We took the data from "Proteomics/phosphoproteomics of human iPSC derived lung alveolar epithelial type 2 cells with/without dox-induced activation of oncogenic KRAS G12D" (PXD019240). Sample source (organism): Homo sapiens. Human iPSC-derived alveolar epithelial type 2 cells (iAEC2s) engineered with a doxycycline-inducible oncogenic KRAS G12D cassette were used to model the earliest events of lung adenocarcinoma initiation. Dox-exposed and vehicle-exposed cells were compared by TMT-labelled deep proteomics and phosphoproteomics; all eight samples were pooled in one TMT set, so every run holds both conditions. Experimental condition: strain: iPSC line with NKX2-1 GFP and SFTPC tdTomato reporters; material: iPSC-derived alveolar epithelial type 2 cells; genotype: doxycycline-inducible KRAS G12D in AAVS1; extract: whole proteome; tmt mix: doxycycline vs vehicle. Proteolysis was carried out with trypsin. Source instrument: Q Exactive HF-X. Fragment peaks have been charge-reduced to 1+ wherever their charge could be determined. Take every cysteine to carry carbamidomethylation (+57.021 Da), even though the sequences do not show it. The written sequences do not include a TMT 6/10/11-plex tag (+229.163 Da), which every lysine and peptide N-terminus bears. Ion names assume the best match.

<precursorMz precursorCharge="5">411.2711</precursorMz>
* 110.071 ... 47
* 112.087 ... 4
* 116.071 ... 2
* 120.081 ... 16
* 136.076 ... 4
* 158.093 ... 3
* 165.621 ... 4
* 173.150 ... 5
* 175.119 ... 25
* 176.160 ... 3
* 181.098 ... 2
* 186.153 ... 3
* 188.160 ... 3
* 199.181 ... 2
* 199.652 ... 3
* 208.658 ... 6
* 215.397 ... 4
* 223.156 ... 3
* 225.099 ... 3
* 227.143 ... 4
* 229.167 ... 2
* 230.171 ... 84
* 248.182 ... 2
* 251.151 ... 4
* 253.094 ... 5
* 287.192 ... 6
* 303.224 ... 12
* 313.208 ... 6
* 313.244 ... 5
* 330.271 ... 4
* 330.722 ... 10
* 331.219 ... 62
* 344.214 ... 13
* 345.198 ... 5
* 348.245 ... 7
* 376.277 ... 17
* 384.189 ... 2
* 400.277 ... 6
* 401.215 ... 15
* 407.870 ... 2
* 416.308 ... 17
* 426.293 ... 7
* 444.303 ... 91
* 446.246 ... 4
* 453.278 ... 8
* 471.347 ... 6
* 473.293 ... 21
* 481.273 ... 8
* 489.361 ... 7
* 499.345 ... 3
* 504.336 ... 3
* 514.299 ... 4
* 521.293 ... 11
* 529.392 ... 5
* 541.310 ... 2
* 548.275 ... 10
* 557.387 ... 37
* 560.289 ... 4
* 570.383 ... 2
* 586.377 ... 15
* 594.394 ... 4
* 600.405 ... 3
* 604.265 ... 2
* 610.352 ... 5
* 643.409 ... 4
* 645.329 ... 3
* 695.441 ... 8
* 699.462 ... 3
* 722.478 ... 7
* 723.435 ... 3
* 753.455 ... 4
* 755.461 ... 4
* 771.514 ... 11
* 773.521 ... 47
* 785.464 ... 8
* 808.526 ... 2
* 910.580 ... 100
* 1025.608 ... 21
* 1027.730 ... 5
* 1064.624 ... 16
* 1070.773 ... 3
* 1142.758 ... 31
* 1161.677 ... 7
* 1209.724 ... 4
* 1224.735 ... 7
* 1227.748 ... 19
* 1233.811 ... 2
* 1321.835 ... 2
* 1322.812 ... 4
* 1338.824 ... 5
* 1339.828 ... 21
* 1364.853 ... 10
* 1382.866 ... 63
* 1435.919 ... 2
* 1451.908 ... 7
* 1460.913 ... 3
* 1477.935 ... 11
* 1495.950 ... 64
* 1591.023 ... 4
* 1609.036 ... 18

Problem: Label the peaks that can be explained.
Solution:
- y1, 175.119
- y3^2+, 330.722
- y4, 773.521
- y5, 910.580
- y6, 1025.608
- y7, 1382.866
- y8, 1495.950
- y9, 1609.036
- b1, 331.219
- b2, 444.303
- b3, 557.387
- b5, 1027.730
- b6, 1142.758
- y1-NH3, 158.093
- y3-NH3, 643.409
- y7-H2O, 1364.853
- y8-H2O, 1477.935
- y9-H2O, 1591.023
- b2-H2O, 426.293
- a1, 303.224
- a2, 416.308
- a3, 529.392
- prec-NH3^5+, 407.870
- int HL-CO, 223.156
- int DH-CO, 225.099
- int HL, 251.151
- int DH, 253.094
- int IK, 471.347
- int KD, 473.293
- int IKD, 586.377
- int KDH, 610.352
- int IIKD, 699.462
- int IKDH, 723.435
- immonium H, 110.071
- immonium R-NH3, 112.087
- whole tag, 230.171

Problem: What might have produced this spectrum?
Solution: TIIIKDHLQKR
Assignment confidence: 0.99

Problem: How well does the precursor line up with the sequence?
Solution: The expected m/z is 411.2710, making the error +0.2 ppm.

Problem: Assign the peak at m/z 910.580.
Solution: That's y5 at m/z 910.580, in other words the last 5 residues (HLQKR), charge 1+.

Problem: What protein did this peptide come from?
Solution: Transcriptional adapter 2-beta (TADA2B, Q86TJ2), residues 374 to 384.

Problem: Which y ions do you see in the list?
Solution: y1, y3, y4, y5, y6, y7, y8 and y9.